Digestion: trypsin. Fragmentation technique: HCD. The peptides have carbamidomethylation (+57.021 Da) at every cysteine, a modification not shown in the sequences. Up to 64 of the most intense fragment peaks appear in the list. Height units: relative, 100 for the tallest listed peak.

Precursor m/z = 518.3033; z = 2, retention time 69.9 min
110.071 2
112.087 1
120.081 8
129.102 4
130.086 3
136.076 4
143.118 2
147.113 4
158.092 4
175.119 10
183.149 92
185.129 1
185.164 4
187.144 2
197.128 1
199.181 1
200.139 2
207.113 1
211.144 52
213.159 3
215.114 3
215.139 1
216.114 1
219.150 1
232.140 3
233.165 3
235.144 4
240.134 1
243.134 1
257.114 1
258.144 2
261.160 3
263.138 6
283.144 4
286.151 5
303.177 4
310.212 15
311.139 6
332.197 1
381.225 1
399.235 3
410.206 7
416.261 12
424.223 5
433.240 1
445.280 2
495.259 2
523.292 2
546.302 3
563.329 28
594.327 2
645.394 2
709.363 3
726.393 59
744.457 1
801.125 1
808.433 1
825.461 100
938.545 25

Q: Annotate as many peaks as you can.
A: 175.119 (y1), 232.140 (y2), 303.177 (y3), 416.261 (y4), 563.329 (y5), 726.393 (y6), 825.461 (y7), 938.545 (y8), 211.144 (b2), 310.212 (b3), 158.092 (y1-NH3), 215.114 (y2-NH3), 286.151 (y3-NH3), 399.235 (y4-NH3), 546.302 (y5-NH3), 709.363 (y6-NH3), 808.433 (y7-NH3), 183.149 (a2), 185.129 (int LA), 185.164 (int IV-CO), 213.159 (int IV), 233.165 (int FL-CO), 235.144 (int VY-CO), 261.160 (int FL), 263.138 (int VY), 283.144 (int YF-CO), 311.139 (int YF), 332.197 (int FLA), 410.206 (int VYF), 424.223 (int YFL), 495.259 (int YFLA), 523.292 (int IVYF), 112.087 (immonium R-NH3), 120.081 (immonium F), 136.076 (immonium Y)

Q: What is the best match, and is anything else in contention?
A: PIVYFLAGR
Probability: 0.99

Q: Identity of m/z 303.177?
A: The signal at m/z 303.177 is annotated y3: the last 3 residues (AGR), charge 1+.

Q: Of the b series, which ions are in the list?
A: b2 and b3.